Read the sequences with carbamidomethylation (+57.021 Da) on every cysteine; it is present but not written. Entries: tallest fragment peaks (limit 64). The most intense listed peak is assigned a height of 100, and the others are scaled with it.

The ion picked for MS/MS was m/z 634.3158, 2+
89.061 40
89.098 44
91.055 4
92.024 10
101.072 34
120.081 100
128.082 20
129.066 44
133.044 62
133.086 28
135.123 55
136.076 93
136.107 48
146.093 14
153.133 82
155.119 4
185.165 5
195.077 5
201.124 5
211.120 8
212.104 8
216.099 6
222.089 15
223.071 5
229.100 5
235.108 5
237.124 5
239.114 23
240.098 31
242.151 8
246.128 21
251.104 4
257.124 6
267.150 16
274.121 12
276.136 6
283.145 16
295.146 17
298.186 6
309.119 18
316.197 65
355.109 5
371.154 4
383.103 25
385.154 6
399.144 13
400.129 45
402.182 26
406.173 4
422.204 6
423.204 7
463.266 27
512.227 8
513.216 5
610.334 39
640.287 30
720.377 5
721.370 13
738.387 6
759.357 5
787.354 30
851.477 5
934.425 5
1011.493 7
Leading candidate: QQCLQFFYK(+6)
Certainty: 99%
Modified residues: a heavy SILAC label on K9; Chemical formula: C53[13C]6H84N14O15S; Calculated mass: 1266.6163 Da; Precursor error: +0.6 ppm; Intensity explained: 71%; Bonds covered: 7 of 8; Protein match: Meprin A subunit alpha (Mep1a, P28825); Location: 340-348; Neutral mass: 1266.617 Da; Order not shown by the fragments: none
Marked peaks:
89.061 40 ?
89.098 44 ?
91.055 4 ?
92.024 10 ?
101.072 34 a1
120.081 100 Imm-F
128.082 20 ?
129.066 44 ?
133.044 62 Imm-C(cam)
133.086 28 ?
135.123 55 y1-H2O
136.076 93 Imm-Y
136.107 48 y1-NH3
146.093 14 ?
153.133 82 y1
155.119 4 ?
185.165 5 ?
195.077 5 ?
201.124 5 ?
211.120 8 ?
212.104 8 ?
216.099 6 ?
222.089 15 ?
223.071 5 ?
229.100 5 ?
235.108 5 ?
237.124 5 ?
239.114 23 b2-H2O
240.098 31 b2-NH3
242.151 8 int LQ
246.128 21 int CL-CO
251.104 4 ?
257.124 6 b2
267.150 16 int FF-CO
274.121 12 int CL
276.136 6 int QF
283.145 16 ?
295.146 17 int FF
298.186 6 y2-H2O
309.119 18 ?
316.197 65 y2
355.109 5 ?
371.154 4 ?
383.103 25 ?
385.154 6 ?
399.144 13 b3-H2O
400.129 45 b3-NH3
402.182 26 int QCL
406.173 4 ?
422.204 6 ?
423.204 7 int QFF
463.266 27 y3
512.227 8 b4-H2O
513.216 5 b4-NH3
610.334 39 y4
640.287 30 b5-H2O
720.377 5 ?
721.370 13 y5-NH3
738.387 6 y5
759.357 5 ?
787.354 30 b6-H2O
851.477 5 y6
934.425 5 b7-H2O
1011.493 7 ?

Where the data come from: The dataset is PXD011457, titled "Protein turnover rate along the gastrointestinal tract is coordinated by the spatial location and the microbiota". The material is from Mus musculus. Proteolytic enzyme: trypsin. Dissociation method: HCD.